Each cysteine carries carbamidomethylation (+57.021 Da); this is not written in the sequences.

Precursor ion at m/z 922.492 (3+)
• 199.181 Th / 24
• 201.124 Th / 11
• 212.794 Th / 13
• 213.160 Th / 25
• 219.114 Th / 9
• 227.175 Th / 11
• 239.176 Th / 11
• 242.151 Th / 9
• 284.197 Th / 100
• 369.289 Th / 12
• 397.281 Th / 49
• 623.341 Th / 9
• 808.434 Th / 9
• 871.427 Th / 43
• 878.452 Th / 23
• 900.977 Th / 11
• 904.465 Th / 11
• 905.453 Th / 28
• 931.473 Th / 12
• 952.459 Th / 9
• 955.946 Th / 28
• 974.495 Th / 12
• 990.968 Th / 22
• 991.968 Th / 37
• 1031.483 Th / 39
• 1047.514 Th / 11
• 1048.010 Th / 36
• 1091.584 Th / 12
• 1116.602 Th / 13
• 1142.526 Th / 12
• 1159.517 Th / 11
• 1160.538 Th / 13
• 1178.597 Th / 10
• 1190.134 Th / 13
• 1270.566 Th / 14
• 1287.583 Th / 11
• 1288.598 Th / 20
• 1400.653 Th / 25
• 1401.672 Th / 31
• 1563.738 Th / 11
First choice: FKALVLIAFAQYLQQCPFEDHVK [90%]
Chemical formula: C131H197N31O33S | Explained intensity: 18% | Backbone bonds with an ion: 7 of 22 | Species: Homo sapiens
Ions assigned:
871.427	y_7
1400.653	y_11
990.968	y_16^2
1270.566	y_10-17
1047.514	y_17^2
1287.583	y_10
1159.517	y_9
1563.738	y_12

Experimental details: The specimen is from Homo sapiens. Sample conditions: material: lung tissue; clinical group: lung adenocarcinoma tumor; method: nanoLC-MS/MS, Q Exactive Plus, data-dependent, label-free. MS2 fragmentation method: HCD.